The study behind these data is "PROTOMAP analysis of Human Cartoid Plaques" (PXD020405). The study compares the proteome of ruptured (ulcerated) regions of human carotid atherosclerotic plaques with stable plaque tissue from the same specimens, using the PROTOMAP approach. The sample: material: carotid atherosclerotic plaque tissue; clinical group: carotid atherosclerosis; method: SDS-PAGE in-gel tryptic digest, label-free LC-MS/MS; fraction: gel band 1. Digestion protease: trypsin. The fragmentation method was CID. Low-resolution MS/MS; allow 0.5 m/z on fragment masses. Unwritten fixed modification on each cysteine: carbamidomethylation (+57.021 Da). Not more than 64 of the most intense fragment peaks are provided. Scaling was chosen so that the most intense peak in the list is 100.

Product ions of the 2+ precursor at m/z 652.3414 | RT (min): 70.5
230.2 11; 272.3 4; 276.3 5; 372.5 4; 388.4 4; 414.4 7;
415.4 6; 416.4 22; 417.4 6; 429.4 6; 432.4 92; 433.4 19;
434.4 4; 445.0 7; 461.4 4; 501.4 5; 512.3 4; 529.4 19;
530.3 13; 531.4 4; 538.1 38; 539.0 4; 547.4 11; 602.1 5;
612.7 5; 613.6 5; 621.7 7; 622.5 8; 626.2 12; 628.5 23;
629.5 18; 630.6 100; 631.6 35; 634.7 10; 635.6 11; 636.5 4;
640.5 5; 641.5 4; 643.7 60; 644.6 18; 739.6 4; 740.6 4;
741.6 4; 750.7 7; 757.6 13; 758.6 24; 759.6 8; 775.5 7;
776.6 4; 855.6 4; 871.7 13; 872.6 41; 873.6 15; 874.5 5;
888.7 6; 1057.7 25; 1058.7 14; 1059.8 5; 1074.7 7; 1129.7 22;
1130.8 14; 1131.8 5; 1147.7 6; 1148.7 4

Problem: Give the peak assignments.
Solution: y3 +TRR at 432.4 | y4 +D at 547.4 | y6 +EV at 775.5 | y7 +I at 888.7 | y7^2+ at 445.0 | y8 +W at 1074.7 | y8^2+ at 538.1 | y9^2+ +Q at 602.1 | b2 +TQ at 230.2 | b3 +W at 416.4 | b4 +I at 529.4 | b6 +EV at 757.6 | b7 +D at 872.6 | b9 +TR at 1129.7 | y3-18 at 414.4 | y5-18 at 628.5 | y6-17 at 758.6 | y7-17 at 871.7 | y8-17 at 1057.7 | b4-17 at 512.3 | b5-18 at 640.5 | b6-18 at 739.6 | b6-17 at 740.6 | b7-17 at 855.6 | a4 at 501.4 | p-18^2+ at 643.7 | b3 isotope at 417.4 | y3 isotope at 433.4 | y6-17 isotope at 759.6 | y6 isotope at 776.6 | b7 isotope at 873.6 | y8-17 isotope at 1058.7 | b9 isotope at 1130.8

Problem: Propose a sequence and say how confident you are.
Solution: TQWIEVDTRR 99%

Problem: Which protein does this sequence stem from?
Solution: Adipocyte enhancer-binding protein 1 (AEBP1, Q8IUX7), residues 441 to 450.

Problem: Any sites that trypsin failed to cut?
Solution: 1 missed, following R9.